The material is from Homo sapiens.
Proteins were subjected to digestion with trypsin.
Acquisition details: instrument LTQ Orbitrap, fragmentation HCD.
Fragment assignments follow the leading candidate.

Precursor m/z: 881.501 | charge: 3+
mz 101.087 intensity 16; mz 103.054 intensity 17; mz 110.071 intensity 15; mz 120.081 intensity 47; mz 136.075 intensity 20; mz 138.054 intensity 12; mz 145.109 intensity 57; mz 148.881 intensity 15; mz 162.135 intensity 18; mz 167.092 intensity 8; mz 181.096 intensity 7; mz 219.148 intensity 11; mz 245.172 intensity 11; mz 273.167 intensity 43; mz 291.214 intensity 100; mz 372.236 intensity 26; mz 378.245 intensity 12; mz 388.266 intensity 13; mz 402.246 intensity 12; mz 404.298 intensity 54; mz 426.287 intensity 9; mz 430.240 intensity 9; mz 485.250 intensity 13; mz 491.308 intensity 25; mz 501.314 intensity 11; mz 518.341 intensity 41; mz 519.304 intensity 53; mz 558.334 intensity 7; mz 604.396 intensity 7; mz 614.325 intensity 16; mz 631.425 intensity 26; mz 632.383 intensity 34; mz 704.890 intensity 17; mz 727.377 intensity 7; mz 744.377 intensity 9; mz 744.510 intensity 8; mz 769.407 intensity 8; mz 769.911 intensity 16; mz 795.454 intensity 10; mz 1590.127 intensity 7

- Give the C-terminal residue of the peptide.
  That is lysine (K).

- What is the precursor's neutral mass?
  With 1.00728 as the proton mass, (m/z − 1.00728) × 3 = 2641.481 Da.

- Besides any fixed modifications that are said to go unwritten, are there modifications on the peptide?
  Yes, it has an iTRAQ 4-plex tag on the N-terminus, an iTRAQ 4-plex tag on K8 and an iTRAQ 4-plex tag on K18.

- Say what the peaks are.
  291.214 = y1; 404.298 = y2; 518.341 = y3; 631.425 = y4; 744.510 = y5; 273.167 = b1; 372.236 = b2; 519.304 = b3; 632.383 = b4; 795.454 = b5; 704.890 = b9++; 769.407 = b10++; 501.314 = y3-NH3; 245.172 = a1; 491.308 = a3; 604.396 = a4; 402.246 = int. EK[iTRAQ4plex]; 614.325 = int. PEK[iTRAQ4plex]D; 120.081 = imm F; 136.075 = imm Y; 145.109 = tag ion

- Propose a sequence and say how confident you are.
  #1 [iTRAQ4plex]-QVFLYPEK[iTRAQ4plex]DEPTYILNIK[iTRAQ4plex] 99%

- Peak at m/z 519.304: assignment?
  The signal at m/z 519.304 is annotated b3: the first 3 residues (QVF), charge 1+.

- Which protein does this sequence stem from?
  Apolipoprotein B-100 (APOB, P04114), residues 140 to 157.